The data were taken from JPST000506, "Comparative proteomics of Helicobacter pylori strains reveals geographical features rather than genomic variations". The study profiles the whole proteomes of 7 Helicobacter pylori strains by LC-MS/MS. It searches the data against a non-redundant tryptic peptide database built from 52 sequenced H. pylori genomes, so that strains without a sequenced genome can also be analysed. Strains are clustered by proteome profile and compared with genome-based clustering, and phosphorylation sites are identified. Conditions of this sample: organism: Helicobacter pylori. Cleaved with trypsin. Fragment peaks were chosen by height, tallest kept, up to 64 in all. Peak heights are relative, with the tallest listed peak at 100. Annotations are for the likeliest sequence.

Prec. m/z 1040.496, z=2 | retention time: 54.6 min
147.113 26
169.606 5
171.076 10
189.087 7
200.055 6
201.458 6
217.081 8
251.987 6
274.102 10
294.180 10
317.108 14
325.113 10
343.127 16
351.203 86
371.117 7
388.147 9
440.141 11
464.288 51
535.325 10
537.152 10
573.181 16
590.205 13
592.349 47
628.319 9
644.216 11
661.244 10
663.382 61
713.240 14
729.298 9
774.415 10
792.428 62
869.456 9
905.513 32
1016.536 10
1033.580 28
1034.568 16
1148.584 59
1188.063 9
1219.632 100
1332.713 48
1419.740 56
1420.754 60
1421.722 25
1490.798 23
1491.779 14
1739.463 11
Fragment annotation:
- y1 +K, 147.113
- y2 +F, 294.180
- y3 +G, 351.203
- y4 +I, 464.288
- y5 +A, 535.325
- y6 +G, 592.349
- y7 +A, 663.382
- y8 +E, 792.428
- y9 +I, 905.513
- y10 +Q, 1033.580
- y11 +D, 1148.584
- y12 +A, 1219.632
- y13 +L, 1332.713
- y14 +S, 1419.740
- y15 +A, 1490.798
- b6, 590.205
- b7 +A, 661.244
- y8-H2O, 774.415
- y10-NH3, 1016.536
- b4-NH3, 343.127
- b6-NH3, 573.181
- b7-NH3, 644.216
- internal-TS-H2O, 171.076
- internal-TS, 189.087
- internal-DAS, 274.102
- y10 M+1, 1034.568
- y14 M+1, 1420.754
- y15 M+1, 1491.779
Top candidate: GNTSDDASLADQIEAGAIGFK, very strong
Mods: none
Molecular formula: C87H138N24O35
Calculated mass: 2078.9756 Da
Matched intensity: 83%
Cleavages seen: 15 of 20
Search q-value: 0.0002
Protein match: Urease subunit beta (ureB, B7U8J3)
Precursor neutral mass: 2078.977 Da
Residues the ladder does not order: G1-D6